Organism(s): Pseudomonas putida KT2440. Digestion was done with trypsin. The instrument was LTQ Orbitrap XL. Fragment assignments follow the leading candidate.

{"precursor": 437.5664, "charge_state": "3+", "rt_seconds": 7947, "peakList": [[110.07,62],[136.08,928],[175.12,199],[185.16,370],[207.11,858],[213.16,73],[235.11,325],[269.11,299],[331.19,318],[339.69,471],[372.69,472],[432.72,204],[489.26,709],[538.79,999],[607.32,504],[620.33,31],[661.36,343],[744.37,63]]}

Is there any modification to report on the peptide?
Modifications to report: none.

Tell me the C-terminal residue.
R = arginine.

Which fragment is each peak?
- 175.12: y1+
- 339.69: y5++
- 432.72: y7++
- 489.26: y8++
- 538.79: y9++
- 620.33: y10++
- 235.11: b2+
- 207.11: a2+
- 185.16: VL-CO internal
- 213.16: VL internal
- 136.08: imm. Y

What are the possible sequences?
AYVLADFAERR
Chance of being right: 0.99

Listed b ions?
b2.

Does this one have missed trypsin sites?
After R10; 1 in total.